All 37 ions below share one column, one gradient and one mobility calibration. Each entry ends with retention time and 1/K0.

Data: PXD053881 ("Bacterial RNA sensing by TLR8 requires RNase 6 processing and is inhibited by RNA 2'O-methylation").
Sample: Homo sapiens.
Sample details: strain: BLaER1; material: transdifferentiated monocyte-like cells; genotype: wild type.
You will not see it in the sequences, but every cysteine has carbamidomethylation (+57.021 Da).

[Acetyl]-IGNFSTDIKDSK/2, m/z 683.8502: 42.6 min, 1/K0 0.997
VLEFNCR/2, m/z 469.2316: 27.0 min, 1/K0 0.814
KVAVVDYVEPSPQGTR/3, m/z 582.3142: 36.5 min, 1/K0 0.862
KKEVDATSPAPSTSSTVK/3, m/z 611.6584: 8.1 min, 1/K0 0.886
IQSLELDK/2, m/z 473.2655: 28.7 min, 1/K0 0.825
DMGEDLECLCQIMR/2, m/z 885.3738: 86.2 min, 1/K0 1.083
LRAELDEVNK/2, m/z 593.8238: 18.5 min, 1/K0 0.906
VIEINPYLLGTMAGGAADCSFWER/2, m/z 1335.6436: 91.0 min, 1/K0 1.356
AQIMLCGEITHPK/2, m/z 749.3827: 39.2 min, 1/K0 1.046
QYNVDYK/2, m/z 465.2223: 14.6 min, 1/K0 0.814
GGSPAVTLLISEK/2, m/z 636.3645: 61.4 min, 1/K0 0.933
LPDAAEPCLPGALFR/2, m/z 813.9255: 77.5 min, 1/K0 1.053
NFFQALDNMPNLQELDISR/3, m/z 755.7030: 90.6 min, 1/K0 0.895
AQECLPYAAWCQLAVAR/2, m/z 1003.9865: 80.5 min, 1/K0 1.163
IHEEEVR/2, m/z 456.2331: 13.0 min, 1/K0 0.836
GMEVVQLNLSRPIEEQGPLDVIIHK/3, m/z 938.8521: 82.8 min, 1/K0 1.083
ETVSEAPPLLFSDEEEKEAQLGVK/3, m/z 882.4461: 72.3 min, 1/K0 0.989
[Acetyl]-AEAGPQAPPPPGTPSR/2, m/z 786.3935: 34.8 min, 1/K0 1.013
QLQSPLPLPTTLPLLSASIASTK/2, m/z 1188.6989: 91.9 min, 1/K0 1.338
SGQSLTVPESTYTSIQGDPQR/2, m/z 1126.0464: 54.2 min, 1/K0 1.203
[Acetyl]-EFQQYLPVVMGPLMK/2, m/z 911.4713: 92.6 min, 1/K0 1.106
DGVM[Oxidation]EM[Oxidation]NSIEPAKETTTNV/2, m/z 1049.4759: 37.4 min, 1/K0 1.178
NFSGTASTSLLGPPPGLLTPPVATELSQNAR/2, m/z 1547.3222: 87.4 min, 1/K0 1.450
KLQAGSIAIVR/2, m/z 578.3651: 30.3 min, 1/K0 0.907
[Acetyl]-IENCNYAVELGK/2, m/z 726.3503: 55.3 min, 1/K0 0.994
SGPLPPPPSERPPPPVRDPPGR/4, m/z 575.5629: 36.6 min, 1/K0 0.874
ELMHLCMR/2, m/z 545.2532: 35.3 min, 1/K0 0.886
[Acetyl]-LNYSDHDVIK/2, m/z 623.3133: 37.4 min, 1/K0 0.931
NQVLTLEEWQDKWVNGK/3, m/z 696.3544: 73.8 min, 1/K0 0.900
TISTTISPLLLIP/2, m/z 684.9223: 94.9 min, 1/K0 0.985
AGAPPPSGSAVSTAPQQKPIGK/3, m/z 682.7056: 19.4 min, 1/K0 0.913
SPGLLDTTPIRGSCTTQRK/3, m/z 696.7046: 44.4 min, 1/K0 0.944
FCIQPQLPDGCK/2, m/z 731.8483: 56.7 min, 1/K0 0.992
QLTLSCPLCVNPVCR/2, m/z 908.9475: 68.9 min, 1/K0 1.102
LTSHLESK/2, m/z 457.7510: 22.7 min, 1/K0 0.832
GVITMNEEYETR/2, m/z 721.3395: 37.6 min, 1/K0 0.986
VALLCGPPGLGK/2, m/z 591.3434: 58.8 min, 1/K0 0.900